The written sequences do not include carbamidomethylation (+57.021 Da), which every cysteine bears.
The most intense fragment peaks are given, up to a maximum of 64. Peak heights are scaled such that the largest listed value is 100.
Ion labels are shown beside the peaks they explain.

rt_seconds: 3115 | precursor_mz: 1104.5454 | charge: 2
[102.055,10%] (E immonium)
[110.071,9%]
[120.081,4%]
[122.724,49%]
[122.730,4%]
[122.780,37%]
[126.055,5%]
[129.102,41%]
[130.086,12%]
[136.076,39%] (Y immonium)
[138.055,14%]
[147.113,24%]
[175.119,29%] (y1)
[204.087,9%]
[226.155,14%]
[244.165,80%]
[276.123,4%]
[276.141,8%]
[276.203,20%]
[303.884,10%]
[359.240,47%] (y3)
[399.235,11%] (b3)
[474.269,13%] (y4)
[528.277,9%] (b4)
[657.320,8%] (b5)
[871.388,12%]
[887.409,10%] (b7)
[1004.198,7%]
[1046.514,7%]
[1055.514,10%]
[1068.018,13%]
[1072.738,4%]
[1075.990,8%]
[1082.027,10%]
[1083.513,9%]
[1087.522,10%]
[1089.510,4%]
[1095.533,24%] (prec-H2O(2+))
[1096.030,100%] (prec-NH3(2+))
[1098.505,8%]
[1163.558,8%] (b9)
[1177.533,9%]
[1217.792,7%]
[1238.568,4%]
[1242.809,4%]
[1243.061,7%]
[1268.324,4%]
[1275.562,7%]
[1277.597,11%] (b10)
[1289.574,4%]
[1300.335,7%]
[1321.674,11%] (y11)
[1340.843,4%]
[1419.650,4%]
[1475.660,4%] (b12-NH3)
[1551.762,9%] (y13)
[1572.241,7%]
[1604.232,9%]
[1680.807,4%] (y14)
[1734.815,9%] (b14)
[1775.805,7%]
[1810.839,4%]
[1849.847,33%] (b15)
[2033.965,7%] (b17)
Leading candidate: RLEEETEYLNSQLEDAIR
Probability: 99%
Also possible: none in contention
Calculated monoisotopic mass: 2207.0706 Da; Precursor mass error: +2.6 ppm; Matched intensity: 42%; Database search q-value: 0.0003; Neutral mass: 2207.076 Da; Residues the ladder does not order: R1-E3, T6-E7, Y8-L9, S11-E14, A16-I17

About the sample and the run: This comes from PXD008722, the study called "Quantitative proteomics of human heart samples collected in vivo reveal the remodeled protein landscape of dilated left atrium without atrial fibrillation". The specimen is from Homo sapiens. Experimental condition: material: right atrium biopsy; clinical group: mitral valve regurgitation; fraction: 1. The digest was prepared with trypsin. The instrument was Q Exactive, and the fragmentation method was HCD.